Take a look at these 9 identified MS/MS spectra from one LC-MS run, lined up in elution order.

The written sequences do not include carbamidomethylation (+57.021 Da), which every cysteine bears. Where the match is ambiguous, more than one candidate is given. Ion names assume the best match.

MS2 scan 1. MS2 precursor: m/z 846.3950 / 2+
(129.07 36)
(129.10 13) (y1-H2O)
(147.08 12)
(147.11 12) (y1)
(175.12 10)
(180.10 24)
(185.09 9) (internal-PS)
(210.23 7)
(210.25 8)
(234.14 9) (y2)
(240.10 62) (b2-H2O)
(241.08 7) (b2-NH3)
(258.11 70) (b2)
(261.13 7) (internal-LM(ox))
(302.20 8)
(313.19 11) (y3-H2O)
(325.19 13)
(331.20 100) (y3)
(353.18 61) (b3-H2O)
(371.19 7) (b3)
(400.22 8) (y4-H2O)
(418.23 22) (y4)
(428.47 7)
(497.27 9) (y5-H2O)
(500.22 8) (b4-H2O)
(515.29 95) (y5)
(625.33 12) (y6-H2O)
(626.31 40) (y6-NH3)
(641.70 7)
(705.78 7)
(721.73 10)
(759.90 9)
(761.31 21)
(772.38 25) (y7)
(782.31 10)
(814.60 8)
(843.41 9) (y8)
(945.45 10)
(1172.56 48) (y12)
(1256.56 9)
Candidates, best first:
  EQLM(ox)GGNTAEQPSPSK picked at isotope +2 (almost certain, 99%)

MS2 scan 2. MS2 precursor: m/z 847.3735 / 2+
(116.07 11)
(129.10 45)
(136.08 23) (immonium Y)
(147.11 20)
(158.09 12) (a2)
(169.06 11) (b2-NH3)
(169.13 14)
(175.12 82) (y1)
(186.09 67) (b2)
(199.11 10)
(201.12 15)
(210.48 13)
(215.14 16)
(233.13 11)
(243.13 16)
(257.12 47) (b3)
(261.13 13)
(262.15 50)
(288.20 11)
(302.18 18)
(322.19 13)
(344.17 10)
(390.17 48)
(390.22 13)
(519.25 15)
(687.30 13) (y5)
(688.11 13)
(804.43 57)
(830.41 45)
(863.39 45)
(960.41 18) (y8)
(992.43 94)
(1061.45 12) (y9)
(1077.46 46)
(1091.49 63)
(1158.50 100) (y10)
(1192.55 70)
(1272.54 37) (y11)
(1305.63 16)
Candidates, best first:
  GQAYNPTSGEYYADR picked at isotope +2 (almost certain, 99%)

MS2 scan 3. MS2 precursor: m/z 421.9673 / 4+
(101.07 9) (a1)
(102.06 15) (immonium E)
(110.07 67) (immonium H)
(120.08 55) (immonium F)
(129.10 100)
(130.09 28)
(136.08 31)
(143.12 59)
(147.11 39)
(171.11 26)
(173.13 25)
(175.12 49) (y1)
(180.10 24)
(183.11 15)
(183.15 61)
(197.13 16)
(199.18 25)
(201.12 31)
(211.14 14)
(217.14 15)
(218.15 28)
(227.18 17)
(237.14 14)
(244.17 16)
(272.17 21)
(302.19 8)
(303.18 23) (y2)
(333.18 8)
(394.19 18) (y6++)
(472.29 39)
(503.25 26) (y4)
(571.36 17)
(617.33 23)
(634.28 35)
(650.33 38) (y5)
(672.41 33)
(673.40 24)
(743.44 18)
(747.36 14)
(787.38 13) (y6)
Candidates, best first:
  QEKPDSIVHFAEQR picked at isotope +1 (highly likely, 90%)

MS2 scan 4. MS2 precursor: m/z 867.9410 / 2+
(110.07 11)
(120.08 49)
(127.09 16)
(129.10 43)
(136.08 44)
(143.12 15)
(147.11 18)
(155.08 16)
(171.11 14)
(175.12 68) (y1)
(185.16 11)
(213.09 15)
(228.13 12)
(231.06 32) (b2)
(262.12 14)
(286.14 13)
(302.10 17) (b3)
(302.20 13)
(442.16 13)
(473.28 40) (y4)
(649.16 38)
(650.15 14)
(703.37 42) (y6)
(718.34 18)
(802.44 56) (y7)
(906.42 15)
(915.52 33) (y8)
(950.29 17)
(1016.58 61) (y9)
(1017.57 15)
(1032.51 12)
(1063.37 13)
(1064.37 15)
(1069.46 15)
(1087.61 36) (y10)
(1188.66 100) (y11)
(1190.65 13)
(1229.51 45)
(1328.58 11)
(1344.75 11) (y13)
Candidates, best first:
  DDASGVTATLVTEGQLR picked at isotope +2 (almost certain, 99%)

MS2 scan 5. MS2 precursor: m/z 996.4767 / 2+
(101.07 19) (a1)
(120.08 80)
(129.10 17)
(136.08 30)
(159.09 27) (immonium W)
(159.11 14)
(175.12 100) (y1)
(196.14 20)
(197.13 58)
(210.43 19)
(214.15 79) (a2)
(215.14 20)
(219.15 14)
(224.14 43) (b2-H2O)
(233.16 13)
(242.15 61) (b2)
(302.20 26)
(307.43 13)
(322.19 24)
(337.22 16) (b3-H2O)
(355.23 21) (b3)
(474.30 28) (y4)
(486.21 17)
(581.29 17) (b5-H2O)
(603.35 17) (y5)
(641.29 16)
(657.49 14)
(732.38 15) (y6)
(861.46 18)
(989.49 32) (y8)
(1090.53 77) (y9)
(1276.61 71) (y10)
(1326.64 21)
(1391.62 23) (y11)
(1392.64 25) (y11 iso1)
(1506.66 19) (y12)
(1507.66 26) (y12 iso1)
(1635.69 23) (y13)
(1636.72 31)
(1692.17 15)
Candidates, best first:
  QLIEDDWTEQEESLVR picked at isotope +2 (almost certain, 99%)

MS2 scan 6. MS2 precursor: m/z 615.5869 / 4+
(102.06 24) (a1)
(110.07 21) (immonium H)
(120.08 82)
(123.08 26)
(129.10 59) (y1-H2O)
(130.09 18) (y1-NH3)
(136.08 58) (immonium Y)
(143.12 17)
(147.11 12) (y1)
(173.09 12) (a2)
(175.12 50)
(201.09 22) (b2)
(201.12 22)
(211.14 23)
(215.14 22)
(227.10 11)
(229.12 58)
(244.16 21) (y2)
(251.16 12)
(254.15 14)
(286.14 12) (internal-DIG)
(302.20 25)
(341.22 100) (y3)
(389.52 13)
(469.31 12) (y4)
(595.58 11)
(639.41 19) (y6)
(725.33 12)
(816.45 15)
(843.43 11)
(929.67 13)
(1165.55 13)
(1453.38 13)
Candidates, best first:
  EAVELPLAHPELYEDIGIKPPK picked at isotope +1 (highly likely, 90%)

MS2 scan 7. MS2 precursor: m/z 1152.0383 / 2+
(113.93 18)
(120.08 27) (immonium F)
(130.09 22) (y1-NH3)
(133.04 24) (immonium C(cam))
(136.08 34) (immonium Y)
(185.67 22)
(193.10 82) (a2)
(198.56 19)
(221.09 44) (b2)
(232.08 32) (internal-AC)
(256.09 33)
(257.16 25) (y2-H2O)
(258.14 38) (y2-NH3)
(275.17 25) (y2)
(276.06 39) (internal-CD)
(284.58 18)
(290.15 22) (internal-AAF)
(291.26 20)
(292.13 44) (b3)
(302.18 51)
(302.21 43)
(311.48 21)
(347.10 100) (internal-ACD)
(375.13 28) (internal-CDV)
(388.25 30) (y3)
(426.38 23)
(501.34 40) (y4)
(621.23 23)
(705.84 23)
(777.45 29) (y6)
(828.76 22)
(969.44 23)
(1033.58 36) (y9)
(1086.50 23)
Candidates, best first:
  GYACDVTSDNSVNAAFELIQK picked at isotope +1 (highly likely, 90%)

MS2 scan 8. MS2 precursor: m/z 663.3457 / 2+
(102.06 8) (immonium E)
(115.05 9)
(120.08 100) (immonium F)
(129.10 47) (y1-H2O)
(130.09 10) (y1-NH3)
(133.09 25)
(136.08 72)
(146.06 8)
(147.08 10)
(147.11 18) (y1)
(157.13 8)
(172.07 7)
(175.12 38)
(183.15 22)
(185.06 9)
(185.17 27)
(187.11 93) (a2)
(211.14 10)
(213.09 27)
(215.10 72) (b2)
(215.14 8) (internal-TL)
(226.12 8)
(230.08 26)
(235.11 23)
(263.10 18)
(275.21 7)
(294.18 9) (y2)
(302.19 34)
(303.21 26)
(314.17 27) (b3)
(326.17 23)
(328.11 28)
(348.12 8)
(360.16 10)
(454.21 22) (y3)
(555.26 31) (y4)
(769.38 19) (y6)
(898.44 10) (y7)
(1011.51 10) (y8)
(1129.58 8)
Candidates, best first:
  DVVLETLTCFK picked at isotope +1 (almost certain, 99%)

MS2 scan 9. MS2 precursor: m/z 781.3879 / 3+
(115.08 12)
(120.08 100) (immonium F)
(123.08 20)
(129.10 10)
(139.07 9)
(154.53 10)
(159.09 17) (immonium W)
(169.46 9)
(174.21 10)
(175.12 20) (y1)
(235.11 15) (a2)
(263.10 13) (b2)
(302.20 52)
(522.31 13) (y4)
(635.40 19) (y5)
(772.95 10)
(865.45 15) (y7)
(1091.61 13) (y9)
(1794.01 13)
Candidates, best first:
  FDLGEGNTEWTLLDDLPIHR picked at isotope +1 (highly likely, 90%)

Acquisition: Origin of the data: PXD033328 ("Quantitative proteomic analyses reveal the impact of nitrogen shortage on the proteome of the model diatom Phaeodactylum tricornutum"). Sampled organism(s): Phaeodactylum tricornutum. The study provides a reference proteome of the model diatom Phaeodactylum tricornutum under nitrogen shortage. Cells were grown for 7 days in triplicate flasks in nitrogen-rich (10N10P) or nitrate-free (00N10P) artificial seawater medium, and proteomes were compared by label-free quantitative proteomics. Sample details: strain: Pt1 CCMP2561; material: cells; time: 7 days. The digestion used trypsin. The mass spectrometer used was Q Exactive HF, with HCD as the fragmentation method.